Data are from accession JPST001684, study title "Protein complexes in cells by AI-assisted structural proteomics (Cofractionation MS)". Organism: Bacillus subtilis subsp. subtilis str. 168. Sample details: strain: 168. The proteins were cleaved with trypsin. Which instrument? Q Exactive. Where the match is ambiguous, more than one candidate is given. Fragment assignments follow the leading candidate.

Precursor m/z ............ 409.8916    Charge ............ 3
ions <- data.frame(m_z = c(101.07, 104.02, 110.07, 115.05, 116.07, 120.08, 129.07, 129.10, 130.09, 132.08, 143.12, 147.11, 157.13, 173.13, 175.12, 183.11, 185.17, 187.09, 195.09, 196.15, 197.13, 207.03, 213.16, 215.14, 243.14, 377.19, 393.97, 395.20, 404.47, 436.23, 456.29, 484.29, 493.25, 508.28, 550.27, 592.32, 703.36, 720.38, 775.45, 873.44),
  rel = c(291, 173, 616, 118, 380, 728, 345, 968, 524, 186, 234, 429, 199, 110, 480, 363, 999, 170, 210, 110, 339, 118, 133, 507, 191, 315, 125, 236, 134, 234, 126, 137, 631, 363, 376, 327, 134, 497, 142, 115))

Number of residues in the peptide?
11 residues.

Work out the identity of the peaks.
imm Q 101.07
imm H 110.07
imm F 120.08
y1 175.12
b2 195.09
b4-H2O 377.19
b4 395.20
y3 436.23
y4 493.25
b5 508.28
y5 592.32
y6-NH3 703.36
y6 720.38

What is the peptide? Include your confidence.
{"HGVTLQVGFNR": "99%"}

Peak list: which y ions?
y1, y3, y4, y5 and y6.

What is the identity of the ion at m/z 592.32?
Peak at m/z 592.32, assigned y5: the last 5 residues (VGFNR), charge 1+.